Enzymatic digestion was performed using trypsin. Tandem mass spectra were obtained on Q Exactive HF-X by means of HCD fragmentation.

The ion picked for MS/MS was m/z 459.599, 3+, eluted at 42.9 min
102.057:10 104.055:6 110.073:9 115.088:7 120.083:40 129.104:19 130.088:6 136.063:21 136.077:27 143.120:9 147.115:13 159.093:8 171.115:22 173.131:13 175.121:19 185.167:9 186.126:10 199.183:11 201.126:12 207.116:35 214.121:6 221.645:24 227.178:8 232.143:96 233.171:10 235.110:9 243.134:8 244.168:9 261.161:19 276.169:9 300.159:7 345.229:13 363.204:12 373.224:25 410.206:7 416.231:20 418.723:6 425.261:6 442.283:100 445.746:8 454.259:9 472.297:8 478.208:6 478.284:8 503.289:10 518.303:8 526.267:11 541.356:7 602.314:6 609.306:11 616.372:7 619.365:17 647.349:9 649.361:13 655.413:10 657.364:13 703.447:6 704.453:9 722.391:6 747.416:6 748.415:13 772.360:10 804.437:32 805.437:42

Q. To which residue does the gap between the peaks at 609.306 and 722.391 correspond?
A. The difference is 113.085, which corresponds to leucine or isoleucine (L/I), residue mass 113.084.

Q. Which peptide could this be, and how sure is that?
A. DDKHLLNVPLGR 99%

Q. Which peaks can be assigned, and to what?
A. 110.07 immonium H, 175.12 y1, 221.65 y4^2, 232.14 y2, 345.23 y3, 410.21 b7-NH3^2, 418.72 b7^2, 425.26 y4-NH3, 442.28 y4, 478.21 b4-H2O, 478.28 HLLN internal, 541.36 y5, 609.31 b5, 722.39 b6

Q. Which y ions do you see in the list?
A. y1, y2, y3, y4 and y5.